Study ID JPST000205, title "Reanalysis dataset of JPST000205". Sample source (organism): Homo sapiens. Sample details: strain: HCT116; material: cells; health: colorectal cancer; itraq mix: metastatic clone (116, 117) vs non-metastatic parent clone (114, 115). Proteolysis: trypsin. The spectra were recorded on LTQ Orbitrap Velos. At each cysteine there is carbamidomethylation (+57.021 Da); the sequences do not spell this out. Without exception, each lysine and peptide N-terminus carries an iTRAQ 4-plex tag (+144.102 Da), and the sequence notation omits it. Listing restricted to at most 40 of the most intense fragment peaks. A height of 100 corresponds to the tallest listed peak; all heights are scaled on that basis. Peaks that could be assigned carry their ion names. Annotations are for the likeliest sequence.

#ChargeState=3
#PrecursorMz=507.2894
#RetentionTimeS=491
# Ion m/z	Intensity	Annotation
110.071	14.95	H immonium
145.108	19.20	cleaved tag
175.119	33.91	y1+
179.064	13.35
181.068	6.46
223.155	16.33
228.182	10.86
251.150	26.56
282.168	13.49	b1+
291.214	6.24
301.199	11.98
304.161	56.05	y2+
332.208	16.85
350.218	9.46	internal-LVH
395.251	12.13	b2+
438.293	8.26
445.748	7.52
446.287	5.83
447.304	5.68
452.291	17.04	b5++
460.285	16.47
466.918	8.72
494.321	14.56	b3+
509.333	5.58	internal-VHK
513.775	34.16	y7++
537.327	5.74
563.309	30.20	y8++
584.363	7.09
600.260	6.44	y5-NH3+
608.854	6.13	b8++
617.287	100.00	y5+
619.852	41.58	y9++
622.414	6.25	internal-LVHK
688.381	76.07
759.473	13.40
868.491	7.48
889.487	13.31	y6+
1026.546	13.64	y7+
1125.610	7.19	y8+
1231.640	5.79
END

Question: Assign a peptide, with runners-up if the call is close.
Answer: HLVHKPSEER (confidence 99%)

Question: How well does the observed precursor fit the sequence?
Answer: A theoretical m/z of 507.2910 puts the error at -3.1 ppm.

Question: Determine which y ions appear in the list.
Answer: y1, y2, y5, y6, y7, y8 and y9.

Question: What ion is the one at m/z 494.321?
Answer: The peak at m/z 494.321 belongs to b3+, i.e. the first 3 residues (HLV), charge 1+.